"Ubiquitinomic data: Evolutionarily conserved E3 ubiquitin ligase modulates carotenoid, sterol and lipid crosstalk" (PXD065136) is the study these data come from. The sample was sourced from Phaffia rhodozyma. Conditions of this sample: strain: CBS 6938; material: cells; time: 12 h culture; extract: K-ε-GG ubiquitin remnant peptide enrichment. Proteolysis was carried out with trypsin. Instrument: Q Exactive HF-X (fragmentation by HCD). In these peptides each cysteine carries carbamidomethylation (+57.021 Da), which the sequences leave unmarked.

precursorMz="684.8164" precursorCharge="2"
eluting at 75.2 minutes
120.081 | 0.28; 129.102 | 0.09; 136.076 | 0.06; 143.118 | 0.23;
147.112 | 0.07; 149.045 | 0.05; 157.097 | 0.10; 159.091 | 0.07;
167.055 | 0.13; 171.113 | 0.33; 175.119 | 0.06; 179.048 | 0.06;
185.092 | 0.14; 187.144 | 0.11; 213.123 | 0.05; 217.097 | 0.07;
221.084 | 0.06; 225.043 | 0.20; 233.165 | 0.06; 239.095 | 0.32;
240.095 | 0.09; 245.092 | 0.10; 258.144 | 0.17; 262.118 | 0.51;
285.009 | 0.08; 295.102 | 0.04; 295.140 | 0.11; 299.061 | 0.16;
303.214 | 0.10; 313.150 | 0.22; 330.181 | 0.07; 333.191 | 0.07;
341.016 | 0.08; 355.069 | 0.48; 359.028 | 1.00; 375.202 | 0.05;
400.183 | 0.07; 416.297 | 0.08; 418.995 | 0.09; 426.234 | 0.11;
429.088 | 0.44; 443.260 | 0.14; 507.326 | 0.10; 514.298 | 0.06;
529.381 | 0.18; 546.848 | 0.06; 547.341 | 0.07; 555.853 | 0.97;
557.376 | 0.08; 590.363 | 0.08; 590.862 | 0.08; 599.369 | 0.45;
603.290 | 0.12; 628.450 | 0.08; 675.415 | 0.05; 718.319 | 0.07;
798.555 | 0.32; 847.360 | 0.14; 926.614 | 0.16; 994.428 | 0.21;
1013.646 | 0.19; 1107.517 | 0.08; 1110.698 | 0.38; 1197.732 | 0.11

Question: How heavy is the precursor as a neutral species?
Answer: That works out to 1367.618 Da: (m/z − 1.00728) × 2.

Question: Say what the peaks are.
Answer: F immonium at 120.081; y1-18 at 129.102; y1 at 147.112; b2-17 at 245.092; b2 at 262.118; b3 at 375.202; y4-17 at 426.234; y4 at 443.260; y5 at 603.290; y6 at 718.319; y7 at 847.360; y8 at 994.428; y9 at 1107.517

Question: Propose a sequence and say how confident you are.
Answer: FNIFEDCPQAK (confident, 99%)

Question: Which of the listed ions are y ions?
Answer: y1, y4, y5, y6, y7, y8 and y9.